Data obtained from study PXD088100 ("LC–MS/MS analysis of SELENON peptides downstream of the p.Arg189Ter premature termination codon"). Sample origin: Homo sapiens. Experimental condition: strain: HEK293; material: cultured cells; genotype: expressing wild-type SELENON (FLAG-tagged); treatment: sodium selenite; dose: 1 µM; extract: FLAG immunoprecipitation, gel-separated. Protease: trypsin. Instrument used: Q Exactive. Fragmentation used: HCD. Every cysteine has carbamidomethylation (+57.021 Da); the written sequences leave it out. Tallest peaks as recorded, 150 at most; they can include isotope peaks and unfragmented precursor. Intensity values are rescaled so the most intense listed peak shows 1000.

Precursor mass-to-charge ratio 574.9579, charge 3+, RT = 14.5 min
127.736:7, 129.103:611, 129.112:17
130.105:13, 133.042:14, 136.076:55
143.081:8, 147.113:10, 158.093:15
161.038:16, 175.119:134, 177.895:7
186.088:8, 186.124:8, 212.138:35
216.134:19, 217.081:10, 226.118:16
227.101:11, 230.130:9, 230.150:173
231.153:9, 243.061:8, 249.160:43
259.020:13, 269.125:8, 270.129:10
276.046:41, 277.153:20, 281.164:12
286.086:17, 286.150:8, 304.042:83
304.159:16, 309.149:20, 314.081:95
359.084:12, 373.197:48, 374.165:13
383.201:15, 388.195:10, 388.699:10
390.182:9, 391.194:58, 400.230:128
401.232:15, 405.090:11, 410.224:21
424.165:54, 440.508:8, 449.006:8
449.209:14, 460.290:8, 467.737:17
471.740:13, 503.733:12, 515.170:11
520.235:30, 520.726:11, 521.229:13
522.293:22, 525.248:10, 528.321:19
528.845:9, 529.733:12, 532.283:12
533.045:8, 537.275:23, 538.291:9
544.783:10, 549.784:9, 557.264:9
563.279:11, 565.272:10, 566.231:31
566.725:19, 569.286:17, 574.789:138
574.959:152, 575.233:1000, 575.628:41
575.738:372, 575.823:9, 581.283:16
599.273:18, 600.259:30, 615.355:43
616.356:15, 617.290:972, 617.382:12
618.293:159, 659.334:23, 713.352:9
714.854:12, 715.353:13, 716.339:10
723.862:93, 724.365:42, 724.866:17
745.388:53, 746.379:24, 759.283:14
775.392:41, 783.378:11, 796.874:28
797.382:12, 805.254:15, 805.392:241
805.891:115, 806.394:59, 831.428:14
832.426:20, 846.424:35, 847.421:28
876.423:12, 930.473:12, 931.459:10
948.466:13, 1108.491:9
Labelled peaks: 129.11 imm(R); 133.04 imm(C(cam)); 136.08 imm(Y); 158.09 y1-NH3; 175.12 y1; 249.16 a2; 277.15 b2; 286.15 y2-NH3; 383.20 y3-NH3; 388.20 y6^2+; 388.70 y6^2+ M+1; 400.23 y3; 401.23 y3 M+1; 449.21 int. YER; 528.32 y4; 569.29 precursor-NH3^3+; 574.96 precursor^3+; 581.28 y10^2+; 615.36 y5; 616.36 y5 M+1; 659.33 y11^2+; 714.85 y12-H2O^2+; 715.35 y12-NH3^2+; 723.86 y12^2+; 724.37 y12^2+ M+1; 724.87 y12^2+ M+2; 746.38 b6; 775.39 y6; 796.87 y13-NH3^2+; 797.38 y13-NH3^2+ M+1; 805.39 y13^2+; 805.89 y13^2+ M+1; 806.39 y13^2+ M+2; 876.42 y7; 930.47 b8-H2O; 931.46 b8-NH3; 948.47 b8; 1108.49 b9
Call: IYERPSTTCSKPQR
Estimated confidence: very strong
Modifications: only the fixed ones
Monoisotopic mass: 1721.8519 Da
Error: -0.0 ppm
Matched intensity: 24%
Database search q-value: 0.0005
Taxon: Homo sapiens
Measured neutral mass: 1721.852 Da